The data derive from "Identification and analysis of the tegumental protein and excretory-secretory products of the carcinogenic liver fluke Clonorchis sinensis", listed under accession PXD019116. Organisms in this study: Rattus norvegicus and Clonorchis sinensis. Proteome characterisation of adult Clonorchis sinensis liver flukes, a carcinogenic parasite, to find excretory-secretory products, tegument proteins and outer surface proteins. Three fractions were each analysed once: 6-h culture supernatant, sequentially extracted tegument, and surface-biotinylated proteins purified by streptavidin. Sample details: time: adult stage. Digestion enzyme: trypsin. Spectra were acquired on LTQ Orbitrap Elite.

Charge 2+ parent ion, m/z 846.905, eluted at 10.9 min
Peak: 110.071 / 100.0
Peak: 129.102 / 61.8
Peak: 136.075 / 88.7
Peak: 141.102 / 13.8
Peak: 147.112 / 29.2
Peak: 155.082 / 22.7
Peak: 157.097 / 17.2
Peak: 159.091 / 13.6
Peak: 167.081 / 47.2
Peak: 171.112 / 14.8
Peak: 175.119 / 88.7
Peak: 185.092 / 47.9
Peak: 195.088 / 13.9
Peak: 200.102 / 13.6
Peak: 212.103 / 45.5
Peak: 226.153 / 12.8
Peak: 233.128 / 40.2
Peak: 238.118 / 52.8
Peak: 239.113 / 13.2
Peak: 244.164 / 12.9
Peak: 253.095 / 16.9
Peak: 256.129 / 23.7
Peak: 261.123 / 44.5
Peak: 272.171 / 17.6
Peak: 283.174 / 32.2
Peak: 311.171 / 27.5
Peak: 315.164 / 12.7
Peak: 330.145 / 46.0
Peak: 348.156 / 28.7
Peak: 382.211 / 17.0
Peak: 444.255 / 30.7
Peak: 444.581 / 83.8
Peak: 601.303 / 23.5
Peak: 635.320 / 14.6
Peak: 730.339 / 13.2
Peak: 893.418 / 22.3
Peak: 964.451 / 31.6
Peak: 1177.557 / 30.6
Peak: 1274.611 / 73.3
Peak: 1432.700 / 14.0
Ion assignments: 110.071: immonium H; 129.102: int(GV-CO); 136.075: immonium Y; 155.082: int(PG); 157.097: int(GV); 167.081: int(PS-H2O); 171.112: int(VA); 175.119: y1; 185.092: int(PS); 212.103: int(PGG); 233.128: a2; 238.118: int(PSA-H2O); 239.113: int(TH); 256.129: int(PSA); 261.123: b2; 311.171: int(PGGV); 330.145: b3-H2O; 348.156: b3; 382.211: int(PGGVA); 601.303: y5; 730.339: y6; 893.418: y7; 964.451: y8; 1177.557: y11; 1274.611: y12
Proposed peptide: YPSAPGGVAYETSTHR
Est. probability: 0.99
Runners-up: none
Modifications: none
Elemental formula: C74H109N21O25
Cleavages seen: 9 of 15
Source protein: NADH dehydrogenase [ubiquinone] 1 beta subcomplex subunit 9 (CSKR_110382, A0A8T1M297)
Location: 88-103